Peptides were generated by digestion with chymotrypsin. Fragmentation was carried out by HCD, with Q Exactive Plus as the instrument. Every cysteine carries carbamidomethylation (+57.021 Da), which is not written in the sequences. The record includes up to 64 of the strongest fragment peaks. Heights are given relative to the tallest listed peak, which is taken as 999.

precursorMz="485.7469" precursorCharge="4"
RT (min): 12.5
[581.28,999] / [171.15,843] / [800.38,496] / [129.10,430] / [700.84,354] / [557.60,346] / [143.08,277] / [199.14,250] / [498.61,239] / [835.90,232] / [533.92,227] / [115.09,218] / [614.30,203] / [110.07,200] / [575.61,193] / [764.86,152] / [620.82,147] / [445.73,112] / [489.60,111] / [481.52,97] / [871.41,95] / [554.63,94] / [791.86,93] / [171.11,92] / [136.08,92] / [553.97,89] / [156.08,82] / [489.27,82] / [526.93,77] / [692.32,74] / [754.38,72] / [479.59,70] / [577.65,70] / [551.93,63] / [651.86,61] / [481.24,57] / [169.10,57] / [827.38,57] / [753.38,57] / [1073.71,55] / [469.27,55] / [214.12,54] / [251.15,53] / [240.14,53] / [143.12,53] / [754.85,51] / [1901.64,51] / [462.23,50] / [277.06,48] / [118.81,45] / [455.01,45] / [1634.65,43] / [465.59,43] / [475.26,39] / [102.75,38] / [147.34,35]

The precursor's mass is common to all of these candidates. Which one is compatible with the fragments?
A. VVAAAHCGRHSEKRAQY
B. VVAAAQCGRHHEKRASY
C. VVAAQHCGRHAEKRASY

VVAAAQCGRHHEKRASY, listed as B. b and y ions that find a matching peak: 9 for A, 13 for B and 11 for C.

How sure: 99%
Peaks accounted for:
753.38  y(6)+
445.73  y(7)++
620.82  y(10)++
700.84  y(11)++
764.86  y(12)++
800.38  y(13)++
533.92  y(13)+++
835.90  y(14)++
557.60  y(14)+++
871.41  y(15)++
581.28  y(15)+++
614.30  y(16)+++
199.14  b(2)+
692.32  y(11)-NH3++
791.86  y(13)-NH3++
827.38  y(14)-NH3++
171.15  a(2)+
481.24  p-H2O++++
115.09  int(AA-CO)
143.08  int(AA)
143.12  int(VA-CO)
171.11  int(VA)
214.12  int(AAA)
110.07  imm H
136.08  imm Y